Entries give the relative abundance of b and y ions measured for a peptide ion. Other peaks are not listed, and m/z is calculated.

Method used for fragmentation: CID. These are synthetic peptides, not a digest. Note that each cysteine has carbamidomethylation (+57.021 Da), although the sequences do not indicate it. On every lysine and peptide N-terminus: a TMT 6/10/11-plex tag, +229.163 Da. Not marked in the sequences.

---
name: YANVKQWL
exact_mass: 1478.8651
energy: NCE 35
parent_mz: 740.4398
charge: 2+
peak_mz: [393.234, 464.271, 517.824, 578.314, 581.853, 674.893, 677.382, 803.498, 902.566, 1016.609, 1034.640, 1087.646, 1162.698]
y: [22, 14, 38, 20, 91, 100, 17, 29, 10, 21, 9, 35, 3]
annotation: ["b1+", "b2+", "b5++", "b3+", "b6++", "b7++", "b4+", "y4+", "y5+", "y6+", "b5+", "y7+", "b6+"]

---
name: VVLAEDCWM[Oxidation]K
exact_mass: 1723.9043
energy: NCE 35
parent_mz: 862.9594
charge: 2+
peak_mz: [329.239, 376.276, 428.307, 523.311, 541.391, 612.428, 649.310, 698.844, 709.390, 741.471, 856.498, 869.421, 984.448, 1016.528, 1113.491, 1184.528, 1202.608, 1297.612, 1349.643, 1396.680]
y: [76, 34, 91, 14, 100, 60, 2, 3, 13, 63, 74, 27, 46, 21, 41, 57, 16, 51, 16, 47]
annotation: ["b1+", "y1+", "b2+", "y2+", "b3+", "b4+", "y8++", "y9++", "y3+", "b5+", "b6+", "y4+", "y5+", "b7+", "y6+", "y7+", "b8+", "y8+", "b9+", "y9+"]

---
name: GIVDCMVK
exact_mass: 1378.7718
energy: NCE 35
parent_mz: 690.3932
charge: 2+
peak_mz: [287.192, 376.276, 400.276, 475.344, 499.344, 606.385, 614.371, 766.415, 774.402, 881.442, 905.442, 980.511, 1004.511, 1093.595]
y: [14, 37, 26, 13, 17, 10, 100, 88, 10, 25, 15, 23, 19, 3]
annotation: ["b1+", "y1+", "b2+", "y2+", "b3+", "y3+", "b4+", "y4+", "b5+", "y5+", "b6+", "y6+", "b7+", "y7+"]

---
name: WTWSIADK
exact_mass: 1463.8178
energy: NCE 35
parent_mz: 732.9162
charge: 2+
peak_mz: [376.276, 416.250, 474.771, 491.303, 517.297, 562.340, 675.424, 703.377, 762.456, 790.409, 903.493, 948.535, 974.530, 1049.583, 1089.557]
y: [100, 31, 2, 16, 24, 33, 24, 17, 38, 22, 18, 32, 15, 49, 83]
annotation: ["y1+", "b1+", "y6++", "y2+", "b2+", "y3+", "y4+", "b3+", "y5+", "b4+", "b5+", "y6+", "b6+", "y7+", "b7+"]

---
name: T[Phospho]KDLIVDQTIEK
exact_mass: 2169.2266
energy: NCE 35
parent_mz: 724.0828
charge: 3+
peak_mz: [360.229, 376.276, 384.725, 411.184, 424.258, 442.238, 498.780, 505.318, 531.306, 555.322, 587.848, 604.856, 618.402, 644.390, 662.370, 701.903, 726.399, 768.442, 776.923, 833.465, 847.509, 880.532, 883.469, 897.986, 962.536, 996.553, 1061.604, 1109.637, 1174.688, 1208.706, 1287.772, 1323.733, 1402.799]
y: [1, 45, 3, 8, 1, 38, 14, 54, 2, 57, 3, 29, 37, 7, 100, 20, 3, 30, 8, 20, 37, 23, 4, 14, 27, 2, 18, 3, 6, 2, 15, 2, 1]
annotation: ["y4++", "y1+", "b2++", "b1+", "y5++", "b3++", "b4++", "y2+", "y7++", "b5++", "y8++", "b6++", "y3+", "y9++", "b7++", "y10++", "b8++", "b2+", "b9++", "b10++", "y5+", "y11++", "b3+", "b11++", "y6+", "b4+", "y7+", "b5+", "y8+", "b6+", "y9+", "b7+", "y10+"]

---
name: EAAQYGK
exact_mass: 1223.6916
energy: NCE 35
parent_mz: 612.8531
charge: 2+
peak_mz: [359.213, 376.276, 398.232, 430.250, 433.297, 501.287, 596.361, 629.346, 724.419, 792.409, 795.456, 849.430, 866.493]
y: [80, 36, 2, 59, 85, 77, 100, 61, 51, 38, 74, 19, 100]
annotation: ["b1+", "y1+", "y5++", "b2+", "y2+", "b3+", "y3+", "b4+", "y4+", "b5+", "y5+", "b6+", "y6+"]

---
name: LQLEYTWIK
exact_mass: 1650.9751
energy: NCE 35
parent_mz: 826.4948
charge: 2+
peak_mz: [343.254, 376.276, 470.279, 471.313, 489.360, 584.397, 655.371, 675.439, 713.440, 776.487, 876.503, 939.550, 977.551, 1068.593, 1163.630, 1181.677, 1276.714, 1309.735]
y: [35, 88, 3, 64, 48, 36, 1, 57, 100, 69, 49, 89, 50, 61, 34, 52, 58, 42]
annotation: ["b1+", "y1+", "y5++", "b2+", "y2+", "b3+", "y8++", "y3+", "b4+", "y4+", "b5+", "y5+", "b6+", "y6+", "b7+", "y7+", "b8+", "y8+"]

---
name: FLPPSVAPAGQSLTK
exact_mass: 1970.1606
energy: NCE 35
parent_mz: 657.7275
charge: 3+
peak_mz: [376.276, 377.239, 403.253, 431.763, 477.323, 490.323, 515.808, 551.327, 587.375, 590.407, 600.861, 644.377, 677.440, 692.904, 741.430, 771.460, 805.498, 862.520, 870.529, 933.557, 941.566, 1030.609, 1109.656, 1166.677]
y: [43, 15, 2, 2, 100, 27, 76, 8, 2, 33, 3, 4, 21, 12, 3, 6, 10, 12, 24, 2, 86, 16, 3, 3]
annotation: ["y1+", "b1+", "y5++", "y6++", "y2+", "b2+", "y8++", "y9++", "b3+", "y3+", "y10++", "y11++", "y4+", "y12++", "y13++", "b5+", "y5+", "y6+", "b6+", "y7+", "b7+", "y8+", "b9+", "b10+"]

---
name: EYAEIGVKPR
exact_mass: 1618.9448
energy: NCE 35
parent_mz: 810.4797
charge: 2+
peak_mz: [272.172, 359.213, 449.805, 514.327, 522.276, 549.845, 593.313, 629.430, 631.377, 674.897, 722.356, 723.424, 728.498, 785.519, 835.440, 892.461, 898.604, 991.530, 1027.646, 1098.683, 1261.747, 1348.788, 1445.840]
y: [8, 39, 5, 5, 29, 3, 31, 23, 42, 48, 100, 42, 12, 68, 29, 21, 70, 20, 27, 40, 45, 16, 6]
annotation: ["y2+", "b1+", "y6++", "y7++", "b2+", "y8++", "b3+", "y3+", "y9++", "b8++", "b4+", "b9++", "y4+", "y5+", "b5+", "b6+", "y6+", "b7+", "y7+", "y8+", "y9+", "b8+", "b9+"]

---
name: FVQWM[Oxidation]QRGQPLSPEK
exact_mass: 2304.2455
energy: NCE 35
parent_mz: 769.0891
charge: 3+
peak_mz: [376.276, 602.371, 604.366, 689.403, 703.864, 899.540, 965.014]
y: [50, 100, 50, 100, 50, 100, 50]
annotation: ["y1+", "y3+", "b3+", "y4+", "b9++", "y6+", "y14++"]

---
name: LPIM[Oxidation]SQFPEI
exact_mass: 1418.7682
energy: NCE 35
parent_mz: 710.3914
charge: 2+
peak_mz: [343.254, 358.197, 505.266, 553.391, 633.324, 700.427, 787.459, 867.392, 915.517, 1062.586, 1077.529]
y: [6, 51, 15, 4, 1, 4, 2, 2, 20, 100, 7]
annotation: ["b1+", "y3+", "y4+", "b3+", "y5+", "b4+", "b5+", "y7+", "b6+", "b7+", "y9+"]